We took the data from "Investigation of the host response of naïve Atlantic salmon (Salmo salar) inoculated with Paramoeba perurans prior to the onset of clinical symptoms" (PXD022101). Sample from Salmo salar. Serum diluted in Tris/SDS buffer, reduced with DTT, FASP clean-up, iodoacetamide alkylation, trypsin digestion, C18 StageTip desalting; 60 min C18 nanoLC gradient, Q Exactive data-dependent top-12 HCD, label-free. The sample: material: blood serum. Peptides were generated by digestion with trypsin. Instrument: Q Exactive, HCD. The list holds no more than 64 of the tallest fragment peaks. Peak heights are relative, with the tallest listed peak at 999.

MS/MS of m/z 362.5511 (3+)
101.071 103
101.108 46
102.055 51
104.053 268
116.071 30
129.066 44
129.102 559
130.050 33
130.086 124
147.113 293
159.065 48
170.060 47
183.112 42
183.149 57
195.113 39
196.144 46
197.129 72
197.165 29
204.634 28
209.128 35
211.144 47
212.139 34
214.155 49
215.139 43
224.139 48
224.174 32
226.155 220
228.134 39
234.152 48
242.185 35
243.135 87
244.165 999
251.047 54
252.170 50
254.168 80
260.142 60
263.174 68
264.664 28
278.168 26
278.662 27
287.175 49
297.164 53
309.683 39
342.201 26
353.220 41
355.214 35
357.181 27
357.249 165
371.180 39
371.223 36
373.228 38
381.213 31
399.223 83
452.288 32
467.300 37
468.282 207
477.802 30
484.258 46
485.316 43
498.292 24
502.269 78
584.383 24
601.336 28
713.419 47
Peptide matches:
- MKLEVQLPK, 0.99
Molecular formula: C49H88N12O13S
Theoretical neutral mass: 1084.6315 Da
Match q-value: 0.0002
From protein: Protein Z-dependent protease inhibitor (serpina10b, A0A1S3SPJ9)
Annotation: y1 at 147.113; y2 at 244.165; y3 at 357.249; y6 at 713.419; y8^2 at 477.802; b2 at 260.142; b3 at 373.228; b4 at 502.269; b5 at 601.336; y1-18 at 129.102; y1-17 at 130.086; y2-18 at 226.155; y4-18 at 467.300; y4-17 at 468.282; b3-18 at 355.214; b4-18 at 484.258; int LP-28 at 183.149; int LP at 211.144; int LE-28 at 215.139; int VQ at 228.134; int KL at 242.185; int LE at 243.135; int LEV at 342.201; immonium Q at 101.071; immonium K at 101.108; immonium E at 102.055; immonium M at 104.053